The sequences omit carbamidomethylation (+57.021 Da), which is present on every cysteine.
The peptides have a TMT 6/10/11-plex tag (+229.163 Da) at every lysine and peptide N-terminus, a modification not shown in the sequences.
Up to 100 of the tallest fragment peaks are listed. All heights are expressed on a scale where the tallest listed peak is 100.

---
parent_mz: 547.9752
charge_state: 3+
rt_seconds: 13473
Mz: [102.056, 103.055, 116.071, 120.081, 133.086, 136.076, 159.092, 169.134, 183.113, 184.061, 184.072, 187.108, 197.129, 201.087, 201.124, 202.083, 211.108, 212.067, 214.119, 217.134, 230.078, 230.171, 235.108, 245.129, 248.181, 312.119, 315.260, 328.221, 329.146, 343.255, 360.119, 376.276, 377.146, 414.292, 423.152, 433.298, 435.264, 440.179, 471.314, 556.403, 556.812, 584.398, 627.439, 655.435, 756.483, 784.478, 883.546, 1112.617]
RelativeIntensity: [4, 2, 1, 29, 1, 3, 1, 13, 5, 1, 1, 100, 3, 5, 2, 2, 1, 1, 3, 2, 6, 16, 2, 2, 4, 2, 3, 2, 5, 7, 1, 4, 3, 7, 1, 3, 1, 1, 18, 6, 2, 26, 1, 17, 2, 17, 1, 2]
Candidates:
* LAGLAEVNDFPVPA - 0.99
Modified residues: only the fixed ones
Elemental formula: C73[13C]4H121N16[15N]O22
Calculated monoisotopic mass: 1640.8977 Da
Precursor mass error: +3.7 ppm
Share of listed intensity explained: 88%
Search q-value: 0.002
Measured neutral mass: 1640.904 Da
Peptide ends: one end was not made by the enzyme
Marked peaks:
m/z 187.108: y2
m/z 120.081: immonium F
m/z 584.398: b4
m/z 471.314: b3
m/z 655.435: b5
m/z 784.478: b6
m/z 230.171: tag ion
m/z 169.134: int. PV-CO
m/z 343.255: b1
m/z 414.292: b2
m/z 556.403: a4
m/z 230.078: int. ND
m/z 201.087: int. AE
m/z 329.146: int. VND
m/z 102.056: immonium E
m/z 315.260: a1
m/z 197.129: int. PV
m/z 214.119: int. VN
m/z 377.146: int. NDF
m/z 245.129: int. FP
m/z 217.134: int. FP-CO
m/z 756.483: a6
m/z 1112.617: b9
m/z 202.083: int. ND-CO
m/z 627.439: a5
m/z 883.546: b7

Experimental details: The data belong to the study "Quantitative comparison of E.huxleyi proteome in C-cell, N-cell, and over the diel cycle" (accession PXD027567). Taxon: Emiliania huxleyi. Proteins were cut into peptides with trypsin. Instrument and fragmentation method: Q Exactive HF, HCD.